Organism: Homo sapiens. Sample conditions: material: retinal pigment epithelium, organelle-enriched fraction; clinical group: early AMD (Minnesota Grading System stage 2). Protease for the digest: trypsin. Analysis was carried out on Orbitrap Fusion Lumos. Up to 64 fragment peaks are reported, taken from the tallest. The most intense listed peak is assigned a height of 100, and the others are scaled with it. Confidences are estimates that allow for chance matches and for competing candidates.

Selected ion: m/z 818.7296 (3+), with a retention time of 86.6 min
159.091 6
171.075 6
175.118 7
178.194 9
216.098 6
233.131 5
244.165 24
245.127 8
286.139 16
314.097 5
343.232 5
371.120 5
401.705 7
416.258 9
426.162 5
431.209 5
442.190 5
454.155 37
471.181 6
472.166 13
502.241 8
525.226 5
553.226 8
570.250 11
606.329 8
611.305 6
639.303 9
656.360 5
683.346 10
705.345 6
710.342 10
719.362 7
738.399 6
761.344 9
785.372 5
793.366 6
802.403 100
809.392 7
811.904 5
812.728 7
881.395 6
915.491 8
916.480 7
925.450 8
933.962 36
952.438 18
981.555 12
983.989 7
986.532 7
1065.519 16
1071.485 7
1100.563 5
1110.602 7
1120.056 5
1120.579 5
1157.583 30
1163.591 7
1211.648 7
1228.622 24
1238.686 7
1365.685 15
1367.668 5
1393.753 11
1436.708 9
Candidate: QSDGTVPFWAHAGNAIPSSDQIR
Confidence: confident
Modified residues: none
Formula: C107H160N32O35
Precursor error: -2.2 ppm
Explained intensity: 59%
Bond coverage: 14 of 22
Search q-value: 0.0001
From protein: Protein ERGIC-53 (LMAN1, P49257)
Species: Homo sapiens
Precursor neutral mass: 2453.167 Da
Residues whose order the peaks leave open: Q1-S2, D3-V6, P7-F8, S18-D20, Q21-I22
Fragment annotation: y7 at 802.403, y17^2+ at 933.962, y11 at 1157.583, y12 at 1228.622, y13 at 1365.685, b5-NH3 at 472.166, b6-H2O at 570.250, y14-NH3^2+ at 710.342, y13^2+ at 683.346, y14 at 1436.708, y3 at 416.258, b15-H2O^2+ at 761.344, int. PFWAH at 639.303, int. PFWA at 502.241, y8 at 915.491, y17-NH3^2+ at 925.450, int. PF at 245.127, y9 at 986.532, b10-H2O at 1071.485, y7^2+ at 401.705, y1 at 175.118, precursor-H2O^3+ at 812.728, b5-H2O at 471.181, b2 at 216.098, y6 at 705.345, immonium W at 159.091, int. PFW at 431.209, y7-NH3 at 785.372, b4-NH3 at 371.120, y21^2+ at 1120.056, b3-NH3 at 314.097, y15^2+ at 811.904, y10 at 1100.563